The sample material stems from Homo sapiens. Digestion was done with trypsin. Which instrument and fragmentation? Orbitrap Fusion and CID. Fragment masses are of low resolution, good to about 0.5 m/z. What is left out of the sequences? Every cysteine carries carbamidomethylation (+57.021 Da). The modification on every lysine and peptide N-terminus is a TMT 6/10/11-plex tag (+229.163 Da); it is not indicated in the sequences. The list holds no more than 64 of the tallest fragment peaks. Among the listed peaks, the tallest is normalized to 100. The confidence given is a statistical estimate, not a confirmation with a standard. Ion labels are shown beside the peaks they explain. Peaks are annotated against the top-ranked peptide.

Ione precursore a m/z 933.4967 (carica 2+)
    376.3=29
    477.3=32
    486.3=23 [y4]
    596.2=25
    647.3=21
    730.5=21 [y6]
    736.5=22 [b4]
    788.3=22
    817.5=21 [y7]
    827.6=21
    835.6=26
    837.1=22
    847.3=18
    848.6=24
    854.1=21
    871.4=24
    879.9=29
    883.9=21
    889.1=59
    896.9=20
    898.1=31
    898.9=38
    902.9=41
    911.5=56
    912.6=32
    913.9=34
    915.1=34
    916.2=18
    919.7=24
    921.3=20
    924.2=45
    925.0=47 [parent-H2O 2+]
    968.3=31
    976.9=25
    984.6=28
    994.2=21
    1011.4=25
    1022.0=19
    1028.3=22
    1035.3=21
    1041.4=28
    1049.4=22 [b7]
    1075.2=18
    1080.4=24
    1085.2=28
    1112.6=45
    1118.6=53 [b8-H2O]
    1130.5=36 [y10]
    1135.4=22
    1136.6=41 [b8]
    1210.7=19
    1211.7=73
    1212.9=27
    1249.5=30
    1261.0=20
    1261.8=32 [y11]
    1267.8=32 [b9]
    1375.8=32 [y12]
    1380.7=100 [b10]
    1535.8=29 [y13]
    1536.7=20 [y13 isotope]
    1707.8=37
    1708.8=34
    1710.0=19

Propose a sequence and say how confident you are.
TCNMTVLSMLPTLR
How sure: confident

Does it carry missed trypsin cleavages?
There are none.